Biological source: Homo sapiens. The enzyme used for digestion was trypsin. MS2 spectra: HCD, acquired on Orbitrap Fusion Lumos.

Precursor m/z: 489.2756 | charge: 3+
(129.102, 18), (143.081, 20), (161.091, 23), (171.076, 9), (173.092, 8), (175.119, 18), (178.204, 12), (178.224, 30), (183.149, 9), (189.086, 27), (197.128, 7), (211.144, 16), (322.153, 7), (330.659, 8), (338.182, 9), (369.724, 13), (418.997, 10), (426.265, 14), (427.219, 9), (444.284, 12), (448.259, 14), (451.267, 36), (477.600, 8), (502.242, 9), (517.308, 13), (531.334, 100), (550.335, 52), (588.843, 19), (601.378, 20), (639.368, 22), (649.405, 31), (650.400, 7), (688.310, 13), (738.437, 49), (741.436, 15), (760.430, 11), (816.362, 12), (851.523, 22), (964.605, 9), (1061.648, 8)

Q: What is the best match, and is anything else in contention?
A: STTDPLIHK(+114.04)IAR 99%

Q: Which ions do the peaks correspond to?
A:
161.091  a2+
171.076  b2-H2O+
175.119  y1+
183.149  int PL-CO
189.086  b2+
211.144  int PL
369.724  y5++
426.265  y6++
427.219  int TDPL
531.334  y8++
588.843  y9++
601.378  y4+
639.368  y10++
738.437  y5+
851.523  y6+
964.605  y7+
1061.648  y8+

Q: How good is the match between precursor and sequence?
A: Error +0.1 ppm vs. calculated m/z 489.2756.